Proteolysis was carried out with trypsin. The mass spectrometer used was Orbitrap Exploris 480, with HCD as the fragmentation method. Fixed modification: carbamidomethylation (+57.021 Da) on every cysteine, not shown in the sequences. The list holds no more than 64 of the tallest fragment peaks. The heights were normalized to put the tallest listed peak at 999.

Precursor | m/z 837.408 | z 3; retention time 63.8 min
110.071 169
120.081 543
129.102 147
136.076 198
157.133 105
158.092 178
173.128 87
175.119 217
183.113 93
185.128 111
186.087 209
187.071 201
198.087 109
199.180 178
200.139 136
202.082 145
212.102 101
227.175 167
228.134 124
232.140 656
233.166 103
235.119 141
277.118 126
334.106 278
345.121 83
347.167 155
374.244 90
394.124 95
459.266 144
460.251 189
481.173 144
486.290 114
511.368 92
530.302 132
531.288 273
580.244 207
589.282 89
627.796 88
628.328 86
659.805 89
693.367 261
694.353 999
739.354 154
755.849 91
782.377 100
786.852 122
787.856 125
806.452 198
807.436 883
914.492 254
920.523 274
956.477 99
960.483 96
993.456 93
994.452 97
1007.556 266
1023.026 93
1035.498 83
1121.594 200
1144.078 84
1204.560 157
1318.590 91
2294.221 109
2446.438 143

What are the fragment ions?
{"y1+": 175.119, "y2+": 232.140, "y3+": 347.167, "y4+": 460.251, "y5+": 531.288, "y6+": 694.353, "y7+": 807.436, "y8+": 920.523, "y9+": 1007.556, "y10+": 1121.594, "b2+": 187.071, "b3+": 334.106, "b4+": 481.173, "b5+": 580.244, "b11+": 1318.590, "y1-NH3+": 158.092, "b14-H2O++": 786.852, "internal AL-CO": 157.133, "internal AL": 185.128, "internal NA": 186.087, "internal II-CO": 199.180, "internal NL-CO": 200.139, "internal NS": 202.082, "internal II": 227.175, "internal NL": 228.134, "internal PH": 235.119, "internal PHYNLN": 739.354, "Imm-H": 110.071, "Imm-F": 120.081, "Imm-Y": 136.076}

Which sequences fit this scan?
N(deam)AM(ox)FVPHYNLNANSIIYALN(deam)GR
Conf.: 98%

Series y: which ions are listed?
y1, y2, y3, y4, y5, y6, y7, y8, y9 and y10.

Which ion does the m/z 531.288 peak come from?
The m/z 531.288 peak is y5+, meaning the last 5 residues (ALNGR), charge 1+.

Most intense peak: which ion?
The peak at m/z 694.353 is assigned to y6+, which represents the last 6 residues (YALNGR), charge 1+.